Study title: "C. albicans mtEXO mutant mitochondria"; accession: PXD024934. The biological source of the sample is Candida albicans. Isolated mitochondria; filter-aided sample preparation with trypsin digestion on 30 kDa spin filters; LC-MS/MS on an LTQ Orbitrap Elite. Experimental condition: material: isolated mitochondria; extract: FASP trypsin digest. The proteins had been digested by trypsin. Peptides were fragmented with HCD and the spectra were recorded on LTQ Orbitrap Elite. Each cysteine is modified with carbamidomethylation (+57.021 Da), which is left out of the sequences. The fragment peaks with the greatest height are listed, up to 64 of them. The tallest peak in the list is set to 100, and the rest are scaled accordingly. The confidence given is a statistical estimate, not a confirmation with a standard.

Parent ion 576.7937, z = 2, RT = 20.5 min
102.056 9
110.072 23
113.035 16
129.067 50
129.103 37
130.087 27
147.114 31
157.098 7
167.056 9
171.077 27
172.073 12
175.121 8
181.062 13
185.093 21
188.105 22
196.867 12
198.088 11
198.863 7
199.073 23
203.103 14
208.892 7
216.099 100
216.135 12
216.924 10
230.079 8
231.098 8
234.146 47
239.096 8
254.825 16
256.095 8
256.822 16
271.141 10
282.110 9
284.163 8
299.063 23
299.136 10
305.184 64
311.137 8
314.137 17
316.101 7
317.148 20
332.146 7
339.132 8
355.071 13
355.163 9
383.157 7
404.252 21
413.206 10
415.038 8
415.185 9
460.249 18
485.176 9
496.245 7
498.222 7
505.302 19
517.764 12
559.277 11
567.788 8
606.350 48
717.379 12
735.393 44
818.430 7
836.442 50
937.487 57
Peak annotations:
y1 +K: 147.114
y2 +S: 234.146
y3 +A: 305.184
y4 +V: 404.252
y5 +T: 505.302
y6 +T: 606.350
y7 +E: 735.393
y8 +T: 836.442
y9 +T: 937.487
b2 +TN: 216.099
b3 +T: 317.148
y1-18: 129.103
y1-17: 130.087
y2-18: 216.135
y7-18: 717.379
y8-18: 818.430
y9-18^2+: 460.249
b2-18: 198.088
b2-17: 199.073
b3-18: 299.136
a2: 188.105
p-18^2+: 567.788
int. TT-18: 185.093
int. TT: 203.103
int. TE: 231.098
int. TTE-18: 314.137
int. TTE: 332.146
imm. E: 102.056
Suggested sequence: TNTTETTVASK
Assignment confidence: high, 99%
Mods: none | Chemical formula: C46H81N13O21 | Backbone bonds with an ion: 9 of 10 | Source protein: Dolichyl-diphosphooligosaccharide--protein glycosyltransferase 4 kDa subunit (OST4, Q9P838) | Protein's organism: Candida albicans | Residues the ladder does not order: T1-N2